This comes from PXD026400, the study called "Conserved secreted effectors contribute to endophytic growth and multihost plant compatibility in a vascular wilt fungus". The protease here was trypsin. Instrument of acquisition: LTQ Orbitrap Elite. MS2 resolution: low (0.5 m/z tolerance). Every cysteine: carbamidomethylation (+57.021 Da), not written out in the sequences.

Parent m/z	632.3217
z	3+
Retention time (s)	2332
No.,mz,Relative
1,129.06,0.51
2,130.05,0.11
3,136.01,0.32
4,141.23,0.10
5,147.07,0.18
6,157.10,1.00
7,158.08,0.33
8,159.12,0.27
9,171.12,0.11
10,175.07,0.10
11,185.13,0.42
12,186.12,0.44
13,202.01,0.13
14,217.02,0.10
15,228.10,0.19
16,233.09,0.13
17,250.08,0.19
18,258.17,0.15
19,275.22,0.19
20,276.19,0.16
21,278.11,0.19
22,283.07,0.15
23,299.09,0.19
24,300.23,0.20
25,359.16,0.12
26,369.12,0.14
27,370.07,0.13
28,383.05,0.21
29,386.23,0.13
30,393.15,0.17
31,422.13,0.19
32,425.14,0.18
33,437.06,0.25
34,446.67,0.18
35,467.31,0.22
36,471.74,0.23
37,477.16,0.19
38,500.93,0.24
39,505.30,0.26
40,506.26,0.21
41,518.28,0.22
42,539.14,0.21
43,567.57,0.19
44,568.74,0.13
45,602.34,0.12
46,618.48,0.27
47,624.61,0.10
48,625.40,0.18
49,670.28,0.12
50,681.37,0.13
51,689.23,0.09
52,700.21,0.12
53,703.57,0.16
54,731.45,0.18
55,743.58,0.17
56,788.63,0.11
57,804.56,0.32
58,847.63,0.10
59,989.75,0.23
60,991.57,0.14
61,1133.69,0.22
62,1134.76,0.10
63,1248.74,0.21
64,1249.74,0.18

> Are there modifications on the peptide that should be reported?
The answer is no.

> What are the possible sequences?
ALNANYDGSSNGILTEKK
ID confidence: almost certain, 99%

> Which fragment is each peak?
immonium Y at 136.01, y1 at 147.07, a2 at 157.10, b2 at 185.13, y2 at 275.22, b3 at 299.09, b5-NH3 at 467.31, y4 at 505.30, y10^2 at 539.14, y11^2 at 567.57, y5 at 618.48, y6 at 731.45, y7 at 788.63, y9 at 989.75, y11 at 1133.69, y11 isotope at 1134.76, y12 at 1248.74, y12 isotope at 1249.74

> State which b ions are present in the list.
b2 and b3.

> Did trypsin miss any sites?
Yes, 1: after K17.

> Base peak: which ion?
Peak m/z 157.10 -> a2: the first 2 residues (AL), charge 1+, minus CO.

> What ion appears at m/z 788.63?
At m/z 788.63 the ion is y7, which denotes the last 7 residues (GILTEKK), charge 1+.